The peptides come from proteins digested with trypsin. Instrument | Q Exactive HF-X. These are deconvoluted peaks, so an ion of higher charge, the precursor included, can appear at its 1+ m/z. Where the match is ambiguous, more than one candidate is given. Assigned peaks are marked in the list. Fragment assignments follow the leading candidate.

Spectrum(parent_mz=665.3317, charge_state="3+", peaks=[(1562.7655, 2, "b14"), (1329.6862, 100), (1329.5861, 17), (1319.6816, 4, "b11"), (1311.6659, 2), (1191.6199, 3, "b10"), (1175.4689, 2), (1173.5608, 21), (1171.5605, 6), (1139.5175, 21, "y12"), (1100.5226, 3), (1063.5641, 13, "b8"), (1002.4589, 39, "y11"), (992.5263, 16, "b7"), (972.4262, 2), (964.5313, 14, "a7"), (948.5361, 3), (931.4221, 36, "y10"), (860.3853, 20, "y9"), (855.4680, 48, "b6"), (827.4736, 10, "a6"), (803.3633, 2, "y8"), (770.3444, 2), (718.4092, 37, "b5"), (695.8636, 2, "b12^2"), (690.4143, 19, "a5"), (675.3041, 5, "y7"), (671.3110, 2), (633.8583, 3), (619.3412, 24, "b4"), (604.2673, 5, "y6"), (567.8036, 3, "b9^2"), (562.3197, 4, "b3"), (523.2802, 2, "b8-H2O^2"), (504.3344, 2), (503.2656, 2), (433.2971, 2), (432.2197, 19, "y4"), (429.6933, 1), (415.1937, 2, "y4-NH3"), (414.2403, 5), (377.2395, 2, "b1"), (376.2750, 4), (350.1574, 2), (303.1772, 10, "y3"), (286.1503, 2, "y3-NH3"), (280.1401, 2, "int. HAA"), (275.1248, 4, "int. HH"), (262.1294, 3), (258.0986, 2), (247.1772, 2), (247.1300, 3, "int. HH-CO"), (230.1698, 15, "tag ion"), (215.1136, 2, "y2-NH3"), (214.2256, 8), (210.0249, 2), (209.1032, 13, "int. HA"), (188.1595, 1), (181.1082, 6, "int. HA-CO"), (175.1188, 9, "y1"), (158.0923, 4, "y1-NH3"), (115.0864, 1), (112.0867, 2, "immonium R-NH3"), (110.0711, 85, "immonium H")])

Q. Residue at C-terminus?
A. Arginine, i.e. R.

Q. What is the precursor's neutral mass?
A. Take the m/z, subtract 1.00728, multiply what remains by 3, and you get 1992.973 Da.

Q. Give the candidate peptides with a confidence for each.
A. (+229.16)-FGQGVHHAAGQAGN(+0.98)EAGR
Confidence: very high, 99%